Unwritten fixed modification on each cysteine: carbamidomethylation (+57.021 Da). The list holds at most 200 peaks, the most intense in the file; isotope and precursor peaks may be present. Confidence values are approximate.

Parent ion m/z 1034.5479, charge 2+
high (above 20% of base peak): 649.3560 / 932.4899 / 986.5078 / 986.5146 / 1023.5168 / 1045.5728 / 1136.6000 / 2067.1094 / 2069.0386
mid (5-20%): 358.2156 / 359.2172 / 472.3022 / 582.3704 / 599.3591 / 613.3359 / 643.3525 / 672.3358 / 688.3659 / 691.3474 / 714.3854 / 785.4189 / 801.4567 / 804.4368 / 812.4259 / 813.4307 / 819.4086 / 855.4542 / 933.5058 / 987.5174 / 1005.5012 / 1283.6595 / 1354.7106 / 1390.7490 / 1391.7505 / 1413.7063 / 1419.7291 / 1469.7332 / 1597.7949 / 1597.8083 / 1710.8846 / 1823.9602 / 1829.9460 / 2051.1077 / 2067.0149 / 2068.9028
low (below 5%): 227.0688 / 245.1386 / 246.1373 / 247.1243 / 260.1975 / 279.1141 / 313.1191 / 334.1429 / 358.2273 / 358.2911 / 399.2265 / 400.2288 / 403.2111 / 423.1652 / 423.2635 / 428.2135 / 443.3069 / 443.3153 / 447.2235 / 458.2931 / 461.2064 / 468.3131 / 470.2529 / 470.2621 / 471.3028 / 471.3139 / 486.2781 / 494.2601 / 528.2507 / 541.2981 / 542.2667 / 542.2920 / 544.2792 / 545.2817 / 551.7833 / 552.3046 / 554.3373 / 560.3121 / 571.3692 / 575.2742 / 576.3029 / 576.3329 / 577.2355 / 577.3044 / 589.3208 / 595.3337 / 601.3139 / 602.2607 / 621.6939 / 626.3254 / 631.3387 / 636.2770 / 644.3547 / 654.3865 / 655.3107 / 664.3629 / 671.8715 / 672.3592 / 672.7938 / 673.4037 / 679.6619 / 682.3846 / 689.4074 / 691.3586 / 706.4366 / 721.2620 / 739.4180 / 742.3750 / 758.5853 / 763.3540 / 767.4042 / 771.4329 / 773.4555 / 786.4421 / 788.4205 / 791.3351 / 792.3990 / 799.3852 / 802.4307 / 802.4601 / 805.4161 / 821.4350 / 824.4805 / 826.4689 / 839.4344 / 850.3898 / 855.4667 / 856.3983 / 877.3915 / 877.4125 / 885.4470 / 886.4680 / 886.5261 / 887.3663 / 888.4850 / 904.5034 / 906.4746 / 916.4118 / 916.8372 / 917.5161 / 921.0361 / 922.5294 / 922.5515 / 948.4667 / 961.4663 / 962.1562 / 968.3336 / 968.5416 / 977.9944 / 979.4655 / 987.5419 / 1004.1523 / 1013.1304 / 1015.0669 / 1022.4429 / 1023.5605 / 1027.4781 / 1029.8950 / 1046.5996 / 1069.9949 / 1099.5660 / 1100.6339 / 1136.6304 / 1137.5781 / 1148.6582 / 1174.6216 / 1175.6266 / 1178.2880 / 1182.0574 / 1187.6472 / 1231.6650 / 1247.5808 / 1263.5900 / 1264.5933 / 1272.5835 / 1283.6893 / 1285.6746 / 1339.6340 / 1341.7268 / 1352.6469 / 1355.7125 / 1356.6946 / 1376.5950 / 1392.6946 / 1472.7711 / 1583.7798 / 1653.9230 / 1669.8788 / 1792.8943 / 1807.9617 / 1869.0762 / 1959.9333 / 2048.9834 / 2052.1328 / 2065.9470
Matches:
- IMILQDAFLPNYPEYLK (0.99)
Modified residues: none | Chemical formula: C99H150N20O26S | Theoretical neutral mass: 2067.0751 Da | Mass error: +3.0 ppm | Intensity explained: 39% | Bonds covered: 14 of 16 | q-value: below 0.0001 | Observed mass: 2067.081 Da
Matched peaks:
y2 260.1975
y3 423.2635
y4 552.3046
y5 649.3560
y6 812.4259
y8 1023.5168
y9 1136.6000
y10 1283.6595
y11 1354.7106
y12 1469.7332
y13 1597.7949
y14 1710.8846
y15 1823.9602
y16 2+ 977.9944
b3 358.2156
b4 471.3028
b5 599.3591
b6 714.3854
b7 785.4189
b8 932.4899
b9 1045.5728
b12 1419.7291
y5-H2O 631.3387
y8-H2O 1005.5012
b7-H2O 767.4042
a4 443.3069
a8 904.5034
int DAF 334.1429
int LQDA 428.2135
int DAFL 447.2235
int ILQD 470.2621
int MILQ 486.2781
b3 M+1 359.2172
y6 M+1 813.4307
y11 M+1 1355.7125

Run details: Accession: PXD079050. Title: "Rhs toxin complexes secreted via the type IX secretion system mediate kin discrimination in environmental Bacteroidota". Sample source (organism): Chryseobacterium nematophagum. The sample: material: culture supernatant (secreted proteins); time: overnight culture; extract: TCA precipitation. The peptides result from digestion with trypsin. For these measurements the instrument was timsTOF HT.